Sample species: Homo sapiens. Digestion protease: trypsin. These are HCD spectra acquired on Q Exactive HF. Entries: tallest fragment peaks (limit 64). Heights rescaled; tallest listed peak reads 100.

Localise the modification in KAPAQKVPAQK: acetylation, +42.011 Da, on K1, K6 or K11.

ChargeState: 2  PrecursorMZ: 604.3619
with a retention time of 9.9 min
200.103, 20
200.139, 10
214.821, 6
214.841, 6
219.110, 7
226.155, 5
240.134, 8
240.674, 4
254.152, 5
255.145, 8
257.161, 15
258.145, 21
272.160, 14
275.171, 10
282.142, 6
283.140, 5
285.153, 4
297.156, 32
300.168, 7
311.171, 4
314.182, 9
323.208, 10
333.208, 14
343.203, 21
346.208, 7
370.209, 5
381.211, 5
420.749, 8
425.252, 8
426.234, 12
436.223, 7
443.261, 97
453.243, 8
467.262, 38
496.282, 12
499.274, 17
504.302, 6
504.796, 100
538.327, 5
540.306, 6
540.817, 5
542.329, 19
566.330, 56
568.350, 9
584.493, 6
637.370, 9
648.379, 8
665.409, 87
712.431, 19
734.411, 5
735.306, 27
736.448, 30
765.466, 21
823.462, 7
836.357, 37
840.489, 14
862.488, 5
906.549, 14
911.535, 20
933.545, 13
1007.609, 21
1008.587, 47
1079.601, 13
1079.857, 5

On the basis of y9++ at 504.796, y8+ at 911.535 and y9+ at 1008.587, the site that fits is K6, not K1. y4+ at 443.261, y5+ at 542.329 and b7+ at 765.466 will fit K6 but will not fit K11. K6 is the site: KAPAQK[+42.0106]VPAQK.

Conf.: 99%
Fragment ions: y2+ +QK at 275.17 | y3+ +A at 346.21 | y4+ +P at 443.26 | y5+ +V at 542.33 | y6+ +K[+42.0106] at 712.43 | y7+ +Q at 840.49 | y7++ at 420.75 | y8+ +A at 911.54 | y9+ +P at 1008.59 | y9++ at 504.80 | y10+ +A at 1079.60 | y10++ at 540.31 | b2+ +KA at 200.14 | b5+ +PAQ at 496.28 | b7+ +K[+42.0106]V at 765.47 | b9+ +PA at 933.55 | y2-H2O+ at 257.16 | y2-NH3+ at 258.15 | y4-H2O+ at 425.25 | y4-NH3+ at 426.23 | y7-NH3+ at 823.46 | b5-NH3++ at 240.13 | b6-H2O+ at 648.38 | AQ internal at 200.10 | PAQ internal at 297.16 | AQK[+42.0106] internal at 370.21 | PAQK[+42.0106] internal at 467.26 | PAQK[+42.0106]V internal at 566.33